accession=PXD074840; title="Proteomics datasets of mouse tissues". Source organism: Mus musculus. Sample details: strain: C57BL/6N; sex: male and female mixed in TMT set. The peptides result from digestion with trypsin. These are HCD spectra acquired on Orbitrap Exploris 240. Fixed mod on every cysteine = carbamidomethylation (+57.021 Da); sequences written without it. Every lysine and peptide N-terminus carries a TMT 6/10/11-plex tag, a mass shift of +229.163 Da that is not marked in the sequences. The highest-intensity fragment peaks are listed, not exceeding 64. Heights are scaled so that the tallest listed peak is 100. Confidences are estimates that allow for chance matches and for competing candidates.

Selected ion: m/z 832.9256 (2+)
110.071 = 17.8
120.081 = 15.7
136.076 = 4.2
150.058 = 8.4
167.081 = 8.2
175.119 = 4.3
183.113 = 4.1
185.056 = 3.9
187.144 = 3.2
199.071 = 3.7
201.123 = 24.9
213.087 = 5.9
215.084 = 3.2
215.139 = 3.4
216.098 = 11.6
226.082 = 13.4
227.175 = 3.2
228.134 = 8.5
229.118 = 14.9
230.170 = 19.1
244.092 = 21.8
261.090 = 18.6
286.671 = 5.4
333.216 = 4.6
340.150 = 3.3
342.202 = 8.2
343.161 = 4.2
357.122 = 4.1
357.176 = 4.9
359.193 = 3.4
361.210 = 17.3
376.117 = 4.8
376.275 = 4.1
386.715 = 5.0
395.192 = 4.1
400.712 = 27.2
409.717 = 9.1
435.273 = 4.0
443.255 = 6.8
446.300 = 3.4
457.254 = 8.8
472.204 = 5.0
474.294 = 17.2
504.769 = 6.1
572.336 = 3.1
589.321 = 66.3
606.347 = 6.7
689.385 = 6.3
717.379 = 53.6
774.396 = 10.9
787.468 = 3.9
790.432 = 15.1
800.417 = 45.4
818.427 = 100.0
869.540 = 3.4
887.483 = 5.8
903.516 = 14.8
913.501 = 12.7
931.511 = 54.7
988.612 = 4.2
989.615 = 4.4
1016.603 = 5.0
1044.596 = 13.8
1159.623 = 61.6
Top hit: MLDQTLLDLNEM
Est. probability: 99%
Modified residues: only the fixed ones; Explained intensity: 75%; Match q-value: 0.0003; Residues whose order the peaks leave open: L9-E11
Labelled peaks: 150.058 is y1; 187.144 is internal-TL-CO; 201.123 is internal-LD-CO; 215.139 is internal-TL; 216.098 is internal-DQ-CO; 227.175 is internal-LL; 228.134 is internal-LN; 229.118 is internal-LD; 230.170 is intact tag; 244.092 is internal-DQ; 261.090 is y2-H2O; 333.216 is a1; 342.202 is internal-LLD; 343.161 is internal-DLN; 357.176 is internal-LDQ; 361.210 is b1; 376.117 is y3-NH3; 446.300 is a2; 472.204 is internal-DLNE; 474.294 is b2; 589.321 is b3; 689.385 is a4; 717.379 is b4; 790.432 is a5; 800.417 is b5-H2O; 818.427 is b5; 903.516 is a6; 913.501 is b6-H2O; 931.511 is b6; 1016.603 is a7; 1044.596 is b7; 1159.623 is b8